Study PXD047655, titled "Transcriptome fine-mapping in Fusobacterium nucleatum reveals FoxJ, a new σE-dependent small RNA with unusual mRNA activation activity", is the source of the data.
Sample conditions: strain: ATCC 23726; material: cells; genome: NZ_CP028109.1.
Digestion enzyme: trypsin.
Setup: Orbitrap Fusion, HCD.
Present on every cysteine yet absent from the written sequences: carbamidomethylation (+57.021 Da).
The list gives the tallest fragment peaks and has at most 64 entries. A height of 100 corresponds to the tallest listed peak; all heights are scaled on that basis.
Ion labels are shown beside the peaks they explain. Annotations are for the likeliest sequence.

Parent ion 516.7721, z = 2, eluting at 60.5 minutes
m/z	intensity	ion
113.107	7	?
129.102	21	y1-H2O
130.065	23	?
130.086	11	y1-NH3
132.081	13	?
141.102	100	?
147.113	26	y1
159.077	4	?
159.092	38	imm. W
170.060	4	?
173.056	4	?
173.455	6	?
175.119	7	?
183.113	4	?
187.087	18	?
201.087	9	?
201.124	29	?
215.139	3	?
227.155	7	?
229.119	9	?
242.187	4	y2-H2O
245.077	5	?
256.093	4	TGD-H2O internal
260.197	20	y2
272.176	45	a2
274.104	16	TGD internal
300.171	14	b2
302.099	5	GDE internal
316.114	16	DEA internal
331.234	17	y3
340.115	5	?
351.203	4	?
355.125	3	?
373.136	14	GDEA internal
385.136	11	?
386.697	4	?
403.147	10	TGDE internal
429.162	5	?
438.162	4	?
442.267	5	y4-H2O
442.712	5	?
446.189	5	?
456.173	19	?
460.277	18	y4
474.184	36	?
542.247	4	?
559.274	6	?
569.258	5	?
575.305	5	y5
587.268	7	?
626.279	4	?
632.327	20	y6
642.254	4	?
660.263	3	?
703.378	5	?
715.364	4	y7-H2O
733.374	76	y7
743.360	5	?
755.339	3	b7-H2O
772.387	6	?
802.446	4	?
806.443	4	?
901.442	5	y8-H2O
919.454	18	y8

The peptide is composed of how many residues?
It contains 9 residues.

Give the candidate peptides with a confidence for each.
{"IWTGDEAIK": "99%"}

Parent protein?
Signal peptide peptidase SppA, 67K type (sppA, D5REW1), residues 502 to 510.

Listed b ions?
b2.

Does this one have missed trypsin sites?
No missed sites.

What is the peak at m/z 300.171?
m/z 300.171 is b2: the first 2 residues (IW), charge 1+.